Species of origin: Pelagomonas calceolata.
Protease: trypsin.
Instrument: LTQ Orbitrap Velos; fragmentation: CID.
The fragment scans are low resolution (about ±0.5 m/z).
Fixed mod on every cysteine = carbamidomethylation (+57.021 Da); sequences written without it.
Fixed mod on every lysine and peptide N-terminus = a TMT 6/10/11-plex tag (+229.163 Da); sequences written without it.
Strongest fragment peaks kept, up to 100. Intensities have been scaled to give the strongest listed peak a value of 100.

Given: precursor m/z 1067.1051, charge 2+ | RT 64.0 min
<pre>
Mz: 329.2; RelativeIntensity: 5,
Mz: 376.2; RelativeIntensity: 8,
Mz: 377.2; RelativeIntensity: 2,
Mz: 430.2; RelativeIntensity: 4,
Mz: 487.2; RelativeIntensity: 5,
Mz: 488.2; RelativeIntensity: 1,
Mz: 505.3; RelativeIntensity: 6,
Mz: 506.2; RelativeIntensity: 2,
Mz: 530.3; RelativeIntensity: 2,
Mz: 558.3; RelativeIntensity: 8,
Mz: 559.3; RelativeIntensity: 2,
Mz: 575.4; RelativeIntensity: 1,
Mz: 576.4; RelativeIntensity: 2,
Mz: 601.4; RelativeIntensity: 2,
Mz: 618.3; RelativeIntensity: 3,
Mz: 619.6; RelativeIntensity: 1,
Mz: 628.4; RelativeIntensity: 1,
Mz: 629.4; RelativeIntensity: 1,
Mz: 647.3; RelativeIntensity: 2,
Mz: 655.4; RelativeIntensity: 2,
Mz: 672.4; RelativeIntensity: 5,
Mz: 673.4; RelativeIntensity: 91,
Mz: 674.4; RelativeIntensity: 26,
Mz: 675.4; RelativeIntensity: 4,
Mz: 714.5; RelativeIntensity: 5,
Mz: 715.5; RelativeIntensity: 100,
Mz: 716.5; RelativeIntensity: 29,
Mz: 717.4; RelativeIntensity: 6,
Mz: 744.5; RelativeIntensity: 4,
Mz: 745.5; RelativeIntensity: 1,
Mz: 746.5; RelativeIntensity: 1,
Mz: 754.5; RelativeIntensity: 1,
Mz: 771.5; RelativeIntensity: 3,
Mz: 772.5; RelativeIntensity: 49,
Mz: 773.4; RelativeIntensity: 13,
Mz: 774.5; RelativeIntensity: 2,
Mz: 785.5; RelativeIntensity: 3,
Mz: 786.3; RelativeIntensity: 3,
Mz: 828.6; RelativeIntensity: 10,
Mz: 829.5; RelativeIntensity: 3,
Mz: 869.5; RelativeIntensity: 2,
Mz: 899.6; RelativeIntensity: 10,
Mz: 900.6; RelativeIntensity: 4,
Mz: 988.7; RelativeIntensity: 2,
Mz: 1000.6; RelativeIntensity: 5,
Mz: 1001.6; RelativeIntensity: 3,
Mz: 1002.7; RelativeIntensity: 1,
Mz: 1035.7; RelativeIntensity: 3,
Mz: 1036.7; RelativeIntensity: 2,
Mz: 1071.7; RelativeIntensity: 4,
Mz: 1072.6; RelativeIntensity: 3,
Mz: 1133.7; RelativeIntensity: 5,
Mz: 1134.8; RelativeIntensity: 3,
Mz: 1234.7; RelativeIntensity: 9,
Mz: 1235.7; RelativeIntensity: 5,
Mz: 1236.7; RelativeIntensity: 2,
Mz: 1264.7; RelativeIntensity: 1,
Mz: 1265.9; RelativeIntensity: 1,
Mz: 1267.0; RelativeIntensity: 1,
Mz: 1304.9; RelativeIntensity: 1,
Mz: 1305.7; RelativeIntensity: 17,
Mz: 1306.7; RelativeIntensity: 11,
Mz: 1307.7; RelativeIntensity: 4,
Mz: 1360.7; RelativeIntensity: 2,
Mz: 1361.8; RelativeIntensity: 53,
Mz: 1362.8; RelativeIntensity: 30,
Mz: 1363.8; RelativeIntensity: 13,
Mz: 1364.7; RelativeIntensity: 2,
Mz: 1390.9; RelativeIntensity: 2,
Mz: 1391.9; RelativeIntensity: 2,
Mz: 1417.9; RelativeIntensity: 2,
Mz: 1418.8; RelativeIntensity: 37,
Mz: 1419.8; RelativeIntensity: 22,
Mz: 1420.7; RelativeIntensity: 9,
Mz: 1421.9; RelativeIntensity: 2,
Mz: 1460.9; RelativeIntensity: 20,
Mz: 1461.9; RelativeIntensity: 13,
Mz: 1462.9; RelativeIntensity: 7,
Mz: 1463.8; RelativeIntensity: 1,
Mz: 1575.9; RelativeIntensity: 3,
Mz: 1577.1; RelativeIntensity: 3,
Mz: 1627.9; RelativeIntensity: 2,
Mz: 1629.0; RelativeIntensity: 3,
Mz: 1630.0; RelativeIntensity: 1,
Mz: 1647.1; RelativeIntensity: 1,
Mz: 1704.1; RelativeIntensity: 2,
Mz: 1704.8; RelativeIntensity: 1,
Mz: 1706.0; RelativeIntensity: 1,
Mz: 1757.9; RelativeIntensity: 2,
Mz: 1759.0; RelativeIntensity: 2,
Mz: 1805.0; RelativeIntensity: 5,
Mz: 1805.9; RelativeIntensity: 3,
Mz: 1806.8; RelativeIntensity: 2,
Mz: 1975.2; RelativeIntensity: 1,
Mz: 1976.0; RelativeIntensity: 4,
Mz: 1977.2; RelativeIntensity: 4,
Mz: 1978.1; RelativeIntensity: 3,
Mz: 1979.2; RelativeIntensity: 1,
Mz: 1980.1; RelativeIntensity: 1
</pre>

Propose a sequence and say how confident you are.
1) VTGADVPMAYAIPLEK [99%]

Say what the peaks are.
| m/z | ion |
|---|---|
| 329.2 | b(1) |
| 376.2 | y(1) |
| 377.2 | y(1) isotope |
| 430.2 | b(2) |
| 505.3 | y(2) |
| 506.2 | y(2) isotope |
| 530.3 | a(4) |
| 558.3 | b(4) |
| 559.3 | b(4) isotope |
| 618.3 | y(3) |
| 672.4 | y(10)-18^2 |
| 673.4 | b(5) |
| 674.4 | b(5) isotope |
| 715.5 | y(4) |
| 716.5 | y(4) isotope |
| 744.5 | a(6) |
| 772.5 | b(6) |
| 773.4 | b(6) isotope |
| 828.6 | y(5) |
| 829.5 | y(5) isotope |
| 869.5 | b(7) |
| 899.6 | y(6) |
| 900.6 | y(6) isotope |
| 1000.6 | b(8) |
| 1001.6 | b(8) isotope |
| 1071.7 | b(9) |
| 1072.6 | b(9) isotope |
| 1133.7 | y(8) |
| 1134.8 | y(8) isotope |
| 1234.7 | b(10) |
| 1235.7 | b(10) isotope |
| 1305.7 | b(11) |
| 1306.7 | b(11) isotope |
| 1361.8 | y(10) |
| 1362.8 | y(10) isotope |
| 1418.8 | b(12) |
| 1419.8 | b(12) isotope |
| 1460.9 | y(11) |
| 1461.9 | y(11) isotope |
| 1575.9 | y(12) |
| 1577.1 | y(12) isotope |
| 1757.9 | b(15) |
| 1759.0 | b(15) isotope |
| 1805.0 | y(15) |
| 1805.9 | y(15) isotope |

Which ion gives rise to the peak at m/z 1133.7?
m/z 1133.7 is labelled y(8), which refers to the last 8 residues (AYAIPLEK), charge 1+.

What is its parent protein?
Pyruvate dehydrogenase E1 component subunit beta (PCAL00307_LOCUS6309, A0A7S4E516), residues 321 to 336.

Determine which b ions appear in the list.
b1, b2, b4, b5, b6, b7, b8, b9, b10, b11, b12 and b15.